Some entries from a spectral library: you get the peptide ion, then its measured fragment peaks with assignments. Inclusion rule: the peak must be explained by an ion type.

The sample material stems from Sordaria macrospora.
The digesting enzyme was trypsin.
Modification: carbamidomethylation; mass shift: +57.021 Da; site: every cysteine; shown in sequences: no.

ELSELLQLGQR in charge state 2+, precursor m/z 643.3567
714.4244 1.00 = y6
601.3417 0.89 = y5
215.1382 0.81 = a2
1043.5708 0.70 = y9
827.5033 0.60 = y7
473.2855 0.55 = y4
175.1192 0.53 = y1
312.1552 0.33 = b3-H2O
102.0552 0.31 = a1
360.1971 0.29 = y3
956.5490 0.28 = y8
441.1969 0.28 = b4-H2O
572.2852 0.17 = b5
330.1666 0.14 = b3
Match confidence: 0.99

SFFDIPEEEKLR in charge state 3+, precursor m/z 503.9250
900.4751 1.00 = y7
207.1128 0.90 = a2
450.7426 0.56 = y7²⁺
263.1032 0.18 = int. FD
235.1076 0.18 = b2
674.3832 0.17 = y5
803.4297 0.15 = y6
1013.5589 0.14 = y8
545.3417 0.05 = y4
227.1020 0.05 = int. PE
175.1188 0.04 = y1
416.2979 0.03 = y3
199.1069 0.03 = int. PE-CO
638.3373 0.03 = y10²⁺
883.4557 0.03 = y7-NH3
564.7976 0.03 = y9²⁺
217.0971 0.02 = b2-H2O
1128.5879 0.02 = y9
441.7372 0.02 = y7-H2O²⁺
356.1457 0.02 = int. PEE
288.2036 0.01 = y2
485.1867 0.01 = int. PEEE
376.1873 0.01 = int. FDI
410.1703 0.01 = int. FFD
402.2170 0.01 = y6²⁺
Match confidence: 0.99

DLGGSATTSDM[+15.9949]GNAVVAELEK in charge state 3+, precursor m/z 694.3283
201.1238 1.00 = a2
688.3883 0.76 = y6
787.4548 0.42 = y7
589.3195 0.38 = y5
229.1190 0.27 = b2
858.4998 0.18 = y8
1029.5651 0.16 = y10
389.2398 0.14 = y3
518.2839 0.11 = y4
276.1562 0.09 = y2
147.1127 0.09 = y1
258.1451 0.07 = a3
412.1840 0.06 = b5-H2O
343.1633 0.06 = b4
286.1418 0.05 = b3
602.2826 0.05 = b7
300.1586 0.05 = int. VAE
501.2310 0.04 = b6
243.1351 0.04 = int. EL
171.1136 0.04 = int. LG
483.2175 0.03 = b6-H2O
584.2720 0.03 = b7-H2O
202.0835 0.03 = int. GGS
500.2746 0.03 = y4-H2O
314.1727 0.03 = int. AEL
413.2424 0.02 = int. VAEL
215.1401 0.02 = int. EL-CO
1176.6005 0.02 = y11
184.0730 0.02 = int. GGS-H2O
390.1469 0.02 = int. M[+15.9949]GNA
270.1830 0.02 = int. AVV
905.3872 0.02 = b10
325.1512 0.02 = b4-H2O
399.2258 0.02 = int. VVAE
430.1932 0.02 = b5
199.1457 0.02 = int. VV
443.2175 0.02 = int. AELE
216.0979 0.02 = int. GSA
155.0835 0.02 = int. AT-H2O
159.0781 0.01 = int. SA
171.1497 0.01 = int. VV-CO
273.1207 0.01 = int. GGSA
186.0888 0.01 = int. NA
173.0928 0.01 = int. AT
Match confidence: 0.99

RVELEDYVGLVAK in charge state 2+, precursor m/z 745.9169
1061.5251 1.00 = b9
129.1022 0.72 = y1-H2O
1174.6123 0.62 = b10
147.1129 0.50 = y1
742.3730 0.48 = b6
218.1502 0.47 = y2
1273.6750 0.42 = b11
905.4410 0.35 = b7
136.0755 0.30 = imm. Y
284.1953 0.29 = int. LVA
130.0867 0.28 = y1-NH3
1344.7151 0.27 = b12
1245.6814 0.26 = a11
317.2192 0.21 = y3
1004.5105 0.18 = b8
201.1234 0.13 = y2-NH3
976.5128 0.12 = y9-NH3
737.4086 0.08 = precursor-NH3²⁺
200.1399 0.07 = y2-H2O
487.3287 0.07 = y5
531.2661 0.06 = b9²⁺
Match confidence: 0.99